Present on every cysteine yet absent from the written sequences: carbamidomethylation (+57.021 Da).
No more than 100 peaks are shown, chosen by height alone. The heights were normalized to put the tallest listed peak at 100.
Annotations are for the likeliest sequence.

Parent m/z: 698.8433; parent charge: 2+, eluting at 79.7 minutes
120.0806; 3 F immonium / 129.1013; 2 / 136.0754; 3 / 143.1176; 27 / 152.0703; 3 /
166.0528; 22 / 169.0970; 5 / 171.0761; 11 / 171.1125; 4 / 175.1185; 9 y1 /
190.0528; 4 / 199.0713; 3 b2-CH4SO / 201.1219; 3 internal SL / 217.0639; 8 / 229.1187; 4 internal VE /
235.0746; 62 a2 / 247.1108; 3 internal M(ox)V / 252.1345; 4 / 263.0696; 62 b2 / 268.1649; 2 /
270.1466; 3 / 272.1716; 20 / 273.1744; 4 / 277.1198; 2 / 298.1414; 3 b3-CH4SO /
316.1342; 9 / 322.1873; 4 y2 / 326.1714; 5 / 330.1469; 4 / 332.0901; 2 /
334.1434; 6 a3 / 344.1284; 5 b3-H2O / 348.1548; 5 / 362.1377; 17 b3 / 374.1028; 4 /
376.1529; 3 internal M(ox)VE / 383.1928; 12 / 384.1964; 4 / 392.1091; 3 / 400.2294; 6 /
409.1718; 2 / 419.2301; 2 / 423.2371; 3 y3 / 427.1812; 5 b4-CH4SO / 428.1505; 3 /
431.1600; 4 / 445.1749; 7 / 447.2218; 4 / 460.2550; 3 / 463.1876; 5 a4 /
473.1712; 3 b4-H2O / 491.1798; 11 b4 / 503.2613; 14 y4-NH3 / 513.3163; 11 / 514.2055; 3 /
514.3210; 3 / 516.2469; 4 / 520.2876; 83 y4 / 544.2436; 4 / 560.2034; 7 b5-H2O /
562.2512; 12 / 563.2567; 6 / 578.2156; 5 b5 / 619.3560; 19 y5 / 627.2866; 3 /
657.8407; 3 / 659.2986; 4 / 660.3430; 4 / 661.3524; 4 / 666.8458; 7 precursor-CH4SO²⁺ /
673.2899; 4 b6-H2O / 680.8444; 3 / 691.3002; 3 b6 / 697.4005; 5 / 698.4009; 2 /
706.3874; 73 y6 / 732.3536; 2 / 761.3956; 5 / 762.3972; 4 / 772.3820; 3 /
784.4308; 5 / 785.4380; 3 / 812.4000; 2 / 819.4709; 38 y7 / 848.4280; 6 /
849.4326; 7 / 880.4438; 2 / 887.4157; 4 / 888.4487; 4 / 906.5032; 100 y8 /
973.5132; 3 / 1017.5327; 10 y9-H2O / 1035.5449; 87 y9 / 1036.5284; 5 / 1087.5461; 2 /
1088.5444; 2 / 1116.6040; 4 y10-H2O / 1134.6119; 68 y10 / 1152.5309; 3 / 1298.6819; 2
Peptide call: N(deam)M(ox)VESLSVPTFR - almost certain, 99%
Modified residues: deamidation on N1 and oxidation on M2
Share of listed intensity explained: 68%
Bonds covered: 10 of 11
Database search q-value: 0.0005
Protein: Dihydrolipoamide acetyltransferase component of pyruvate dehydrogenase complex (KIW84_066128, A0A9D4WGX6)
Location: 276-287
Measured neutral mass: 1395.672 Da
Order not fixed by the main ion series: N1-M2

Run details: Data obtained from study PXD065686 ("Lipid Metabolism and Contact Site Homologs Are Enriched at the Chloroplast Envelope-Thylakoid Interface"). The sample was prepared from Lathyrus oleraceus. Proteins were cut into peptides with trypsin. Spectra were acquired on Orbitrap Eclipse.